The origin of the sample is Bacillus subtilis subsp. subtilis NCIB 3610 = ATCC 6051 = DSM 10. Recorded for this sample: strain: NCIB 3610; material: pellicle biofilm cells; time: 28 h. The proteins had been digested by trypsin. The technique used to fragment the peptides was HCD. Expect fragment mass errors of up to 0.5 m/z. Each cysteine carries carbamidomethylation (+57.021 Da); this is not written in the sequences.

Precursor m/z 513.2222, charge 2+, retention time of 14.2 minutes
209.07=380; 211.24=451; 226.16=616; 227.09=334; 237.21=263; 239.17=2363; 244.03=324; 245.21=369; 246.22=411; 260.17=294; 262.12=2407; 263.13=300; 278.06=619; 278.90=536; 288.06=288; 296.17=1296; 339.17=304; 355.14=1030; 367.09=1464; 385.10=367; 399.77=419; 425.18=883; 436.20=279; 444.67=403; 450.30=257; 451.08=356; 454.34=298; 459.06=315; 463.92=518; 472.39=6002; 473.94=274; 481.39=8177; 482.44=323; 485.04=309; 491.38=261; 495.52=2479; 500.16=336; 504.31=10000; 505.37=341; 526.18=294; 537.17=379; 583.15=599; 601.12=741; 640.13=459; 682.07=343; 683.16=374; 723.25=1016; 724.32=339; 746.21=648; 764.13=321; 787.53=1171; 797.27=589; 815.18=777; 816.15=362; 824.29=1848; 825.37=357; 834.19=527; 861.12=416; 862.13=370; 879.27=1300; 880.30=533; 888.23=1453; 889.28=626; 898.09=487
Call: HTM[+15.9949]NTYDK
Reliability: very high
Formula: C42H64N12O16S
Theoretical neutral mass: 1024.4284 Da
Precursor mass error: +1.4 ppm
Share of listed intensity explained: 38%
Bonds covered: 6 of 7
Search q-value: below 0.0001
Protein: FMN reductase (NADPH) (nfrA1, P39605)
Taxon: Bacillus subtilis
Observed mass: 1024.430 Da
Residues whose order the peaks leave open: M3-N4
Marked peaks: a2 211.24; b2 239.17; y2 262.12; y3 425.18; b4 500.16; p-H2O²⁺ 504.31; y4 526.18; b5-H2O 583.15; b5 601.12; b6-H2O 746.21; b6 764.13; y6 787.53; b7 879.27; b7 isotope 880.30; y7 888.23; y7 isotope 889.28